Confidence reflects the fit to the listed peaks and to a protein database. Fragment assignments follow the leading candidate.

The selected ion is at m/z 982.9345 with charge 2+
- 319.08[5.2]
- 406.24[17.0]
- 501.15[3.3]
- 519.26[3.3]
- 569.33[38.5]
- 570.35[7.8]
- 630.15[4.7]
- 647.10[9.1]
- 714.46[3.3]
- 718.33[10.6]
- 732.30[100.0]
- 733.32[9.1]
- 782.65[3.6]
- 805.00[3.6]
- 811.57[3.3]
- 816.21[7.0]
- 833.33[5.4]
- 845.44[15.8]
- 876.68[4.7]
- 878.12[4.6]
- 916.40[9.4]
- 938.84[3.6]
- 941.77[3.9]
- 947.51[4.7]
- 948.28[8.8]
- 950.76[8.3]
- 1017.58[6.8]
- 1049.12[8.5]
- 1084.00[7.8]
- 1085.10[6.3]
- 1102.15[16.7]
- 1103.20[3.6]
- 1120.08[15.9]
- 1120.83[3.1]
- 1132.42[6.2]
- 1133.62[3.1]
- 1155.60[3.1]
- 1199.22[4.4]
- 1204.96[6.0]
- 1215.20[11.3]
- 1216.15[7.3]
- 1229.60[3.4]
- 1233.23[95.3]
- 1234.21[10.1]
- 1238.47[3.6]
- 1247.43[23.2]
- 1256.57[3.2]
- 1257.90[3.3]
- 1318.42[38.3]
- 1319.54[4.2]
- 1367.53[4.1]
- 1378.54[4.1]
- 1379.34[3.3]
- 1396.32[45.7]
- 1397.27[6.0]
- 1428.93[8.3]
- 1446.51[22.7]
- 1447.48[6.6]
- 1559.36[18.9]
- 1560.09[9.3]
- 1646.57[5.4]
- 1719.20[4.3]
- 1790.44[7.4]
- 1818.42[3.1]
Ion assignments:
ion	m/z
y4	569.33
y5 +Y	732.30
y6 +I	845.44
y7 +A	916.40
y8 +T	1017.58
y9 +D	1132.42
y10 +D	1247.43
y11 +A	1318.42
y12 +Q	1446.51
y14 +SL	1646.57
b2 +[+57.0215]-M[+15.9949]N	319.08
b4 +SL	519.26
b5 +Q	647.10
b6 +A	718.33
b7 +D	833.33
b8 +D	948.28
b9 +T	1049.12
b10 +A	1120.08
b11 +I	1233.23
b12 +Y	1396.32
y10-H2O	1229.60
b4-H2O	501.15
b5-NH3	630.15
b7-NH3	816.21
b12-H2O	1378.54
y3 or b3	406.24
b13 or y13	1559.36
y4 13C	570.35
y5 13C	733.32
y9 13C	1133.62
b11 13C	1234.21
y11 13C	1319.54
b12 13C	1397.27
y12 13C	1447.48
Candidate: [+57.0215]-M[+15.9949]NSLQADDTAIYYC[+57.0215]AR, probability 70%
Precursor neutral mass: 1963.854 Da

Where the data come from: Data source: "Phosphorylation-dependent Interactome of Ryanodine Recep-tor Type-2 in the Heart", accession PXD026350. The biological material was derived from Mus musculus. Conditions of this sample: material: heart ventricle lysate. Cleaved with trypsin. Spectra from LTQ Orbitrap Discovery, fragmentation method CID. The fragment scans are low resolution (about ±0.5 m/z).